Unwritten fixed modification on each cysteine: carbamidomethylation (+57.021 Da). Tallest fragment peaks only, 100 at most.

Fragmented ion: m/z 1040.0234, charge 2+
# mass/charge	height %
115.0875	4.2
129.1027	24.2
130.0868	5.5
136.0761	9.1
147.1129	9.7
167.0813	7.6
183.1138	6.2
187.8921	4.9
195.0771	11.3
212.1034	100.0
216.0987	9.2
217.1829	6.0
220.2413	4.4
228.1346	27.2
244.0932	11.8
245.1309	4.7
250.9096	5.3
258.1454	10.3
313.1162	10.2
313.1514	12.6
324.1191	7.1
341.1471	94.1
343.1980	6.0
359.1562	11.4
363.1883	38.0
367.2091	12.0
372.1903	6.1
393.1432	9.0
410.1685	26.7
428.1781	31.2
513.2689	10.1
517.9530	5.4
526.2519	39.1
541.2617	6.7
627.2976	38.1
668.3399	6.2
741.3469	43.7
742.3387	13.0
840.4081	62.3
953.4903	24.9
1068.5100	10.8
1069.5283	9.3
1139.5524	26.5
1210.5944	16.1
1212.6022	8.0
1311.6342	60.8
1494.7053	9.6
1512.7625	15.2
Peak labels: 147.1129 -> y1 +K; 363.1883 -> y3 +SE; 526.2519 -> y4 +Y; 627.2976 -> y5 +T; 741.3469 -> y6 +N; 840.4081 -> y7 +V; 953.4903 -> y8 +I; 1068.5100 -> y9 +D; 1139.5524 -> y10 +A; 1210.5944 -> y11 +A; 1311.6342 -> y12 +T; 228.1346 -> b2 +IN; 129.1027 -> y1-H2O; 130.0868 -> y1-NH3; 258.1454 -> y2-H2O; 1494.7053 -> y14-NH3; 212.1034 -> internal-NP; 216.0987 -> internal-NT; 244.0932 -> internal-NE; 341.1471 -> internal-PNE; 359.1562 -> internal-TAAD; 428.1781 -> internal-PNES; 541.2617 -> internal-PNESL; 136.0761 -> Imm-Y
Possible identities:
1. INPNESLTAADIVNTYSEK (99%)
Elemental formula: C89H143N23O34; Theoretical neutral mass: 2078.0168 Da; Bond coverage: 12 of 18; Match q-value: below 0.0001; Observed mass: 2078.032 Da; Residues whose order the peaks leave open: I1-N2, P3-L7, S17-E18

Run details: The sample: material: cell pellet. Protein cleavage by trypsin. MS instrument: Q Exactive.